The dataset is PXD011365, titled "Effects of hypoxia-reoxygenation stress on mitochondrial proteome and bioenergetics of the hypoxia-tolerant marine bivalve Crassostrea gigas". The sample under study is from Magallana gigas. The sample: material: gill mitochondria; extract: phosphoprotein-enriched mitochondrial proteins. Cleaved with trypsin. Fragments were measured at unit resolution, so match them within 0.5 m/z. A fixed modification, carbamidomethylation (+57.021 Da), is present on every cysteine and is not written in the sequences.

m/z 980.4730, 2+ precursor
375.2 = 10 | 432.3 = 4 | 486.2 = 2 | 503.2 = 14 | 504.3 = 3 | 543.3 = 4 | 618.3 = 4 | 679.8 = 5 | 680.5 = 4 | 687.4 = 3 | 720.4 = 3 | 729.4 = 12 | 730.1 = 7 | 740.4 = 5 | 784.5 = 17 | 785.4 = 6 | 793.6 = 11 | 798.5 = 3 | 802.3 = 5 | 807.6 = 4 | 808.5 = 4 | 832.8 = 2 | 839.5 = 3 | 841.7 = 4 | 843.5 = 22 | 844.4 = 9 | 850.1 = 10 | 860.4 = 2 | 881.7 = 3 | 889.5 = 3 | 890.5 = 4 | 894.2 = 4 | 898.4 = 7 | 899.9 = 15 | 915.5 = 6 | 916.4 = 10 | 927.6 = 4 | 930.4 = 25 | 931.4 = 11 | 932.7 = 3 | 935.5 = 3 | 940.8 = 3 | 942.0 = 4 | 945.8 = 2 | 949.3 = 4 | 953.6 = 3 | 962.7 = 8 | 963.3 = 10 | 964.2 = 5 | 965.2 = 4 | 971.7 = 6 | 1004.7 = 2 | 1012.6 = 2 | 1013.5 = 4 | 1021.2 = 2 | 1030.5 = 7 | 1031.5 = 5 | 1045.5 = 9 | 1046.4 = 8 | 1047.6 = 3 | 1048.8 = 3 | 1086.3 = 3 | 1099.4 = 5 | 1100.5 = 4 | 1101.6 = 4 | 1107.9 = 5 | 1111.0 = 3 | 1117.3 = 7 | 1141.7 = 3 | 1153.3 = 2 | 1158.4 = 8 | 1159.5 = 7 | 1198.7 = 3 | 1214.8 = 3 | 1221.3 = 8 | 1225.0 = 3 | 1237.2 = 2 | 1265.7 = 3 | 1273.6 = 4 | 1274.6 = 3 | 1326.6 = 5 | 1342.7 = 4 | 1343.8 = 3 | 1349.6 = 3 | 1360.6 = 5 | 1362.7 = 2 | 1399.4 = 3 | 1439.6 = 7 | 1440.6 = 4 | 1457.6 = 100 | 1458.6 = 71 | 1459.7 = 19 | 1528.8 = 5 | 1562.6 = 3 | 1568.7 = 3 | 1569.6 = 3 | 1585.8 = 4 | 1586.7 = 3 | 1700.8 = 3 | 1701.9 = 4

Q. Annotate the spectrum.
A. 432.3 y4, 618.3 y6 +GE, 843.5 y8 +PQ, 930.4 y9 +S, 1045.5 y10 +D, 1158.4 y11 +L, 1273.6 y12 +D, 1360.6 y13 +S, 1457.6 y14 +P, 793.6 y15^2+ +Q, 850.1 y16^2+ +I, 503.2 b4, 687.4 b6 +PS, 802.3 b7 +D, 915.5 b8 +L, 1030.5 b9 +D, 1528.8 b14, 1700.8 b16 +GD, 543.3 y5-H2O, 1439.6 y14-H2O, 486.2 b4-NH3, 898.4 b8-NH3, 1013.5 b9-NH3, 375.2 b3 or y3, 729.4 y14^2+ or y7-NH3, 784.5 y15-H2O^2+ or b7-H2O, 504.3 b4 iso1, 844.4 y8 iso1, 931.4 y9 iso1, 1031.5 b9 iso1, 1159.5 y11 iso1, 1274.6 y12 iso1, 1458.6 y14 iso1

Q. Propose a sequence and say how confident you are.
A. FNIQPSDLDSPQGEGDIK, 90%